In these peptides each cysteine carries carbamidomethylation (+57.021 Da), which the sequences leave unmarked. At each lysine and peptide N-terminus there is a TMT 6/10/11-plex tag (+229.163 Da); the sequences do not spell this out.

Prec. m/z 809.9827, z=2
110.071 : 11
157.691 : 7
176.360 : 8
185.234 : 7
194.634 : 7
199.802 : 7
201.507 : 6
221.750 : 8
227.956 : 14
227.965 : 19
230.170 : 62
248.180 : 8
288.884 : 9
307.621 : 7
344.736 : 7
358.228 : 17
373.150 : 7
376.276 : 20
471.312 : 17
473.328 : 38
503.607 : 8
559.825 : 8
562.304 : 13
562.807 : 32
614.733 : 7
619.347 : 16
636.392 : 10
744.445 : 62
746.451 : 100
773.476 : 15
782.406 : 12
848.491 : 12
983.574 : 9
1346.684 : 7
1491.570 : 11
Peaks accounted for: 230.170 cleaved tag, 473.328 y2, 376.276 y1, 358.228 b1, 471.312 b2, 636.392 y3, 983.574 b7
Proposed sequence: QILTSPNYPK
Est. probability: 0.99
Modified residues: only the fixed ones
Calculated mass: 1617.9496 Da
Matched intensity: 28%
Bond coverage: 5 of 9
From protein: Uninflatable, isoform C (uif, E1JHA6)
Order not fixed by the main ion series: L3-N7

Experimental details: The material is from Drosophila melanogaster. The sample: material: embryos; time: 18-24 h after egg laying; extract: anti-HA immunoprecipitation; mixed conditions: BRWD3-HA IP and Oregon-R control IP, 3 replicates each. The proteins underwent trypsin digestion. Instrument used: Orbitrap Fusion. Fragmentation used: HCD.